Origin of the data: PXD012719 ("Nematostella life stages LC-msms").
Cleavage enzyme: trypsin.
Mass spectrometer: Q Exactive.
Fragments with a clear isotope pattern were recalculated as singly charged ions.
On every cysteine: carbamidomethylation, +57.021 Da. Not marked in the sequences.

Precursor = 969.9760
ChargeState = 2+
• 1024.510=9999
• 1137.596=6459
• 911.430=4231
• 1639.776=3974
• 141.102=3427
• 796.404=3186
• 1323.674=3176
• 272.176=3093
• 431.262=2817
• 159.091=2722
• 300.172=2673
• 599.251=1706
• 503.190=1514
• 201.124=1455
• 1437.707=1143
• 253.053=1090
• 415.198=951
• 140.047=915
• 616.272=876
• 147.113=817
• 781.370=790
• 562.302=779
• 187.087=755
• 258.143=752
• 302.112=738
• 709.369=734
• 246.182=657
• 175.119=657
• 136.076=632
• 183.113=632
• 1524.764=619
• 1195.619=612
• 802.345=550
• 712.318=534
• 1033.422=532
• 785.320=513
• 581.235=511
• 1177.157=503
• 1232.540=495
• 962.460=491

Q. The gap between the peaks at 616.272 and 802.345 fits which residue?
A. A residue mass of 186.079, that of tryptophan (W), matches the observed gap of 186.073.

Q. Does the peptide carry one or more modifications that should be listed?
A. Negative.

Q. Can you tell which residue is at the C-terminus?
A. Lysine, written K.

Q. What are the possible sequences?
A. IWDSNWILDSFMGQVK
P(correct): 0.99

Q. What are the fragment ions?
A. y9 1024.51; y10 1137.60; y8 911.43; y14 1639.78; y7 796.40; y11 1323.67; a2 272.18; y4 431.26; immonium W 159.09; b2 300.17; b5-NH3 599.25; internal WDSN 503.19; y12 1437.71; b3 415.20; b5 616.27; y1 147.11; y5 562.30; internal WD 302.11; y6 709.37; y2 246.18; y13 1524.76; b6 802.35; b6-NH3 785.32

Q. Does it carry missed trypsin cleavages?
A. It has none.

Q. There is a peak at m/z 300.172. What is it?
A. The peak at m/z 300.172 comes from b2, that is, the first 2 residues (IW), charge 1+.

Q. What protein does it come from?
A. Calpain-6 (NEMVEDRAFT_v1g191580, A7SN59), residues 586 to 601.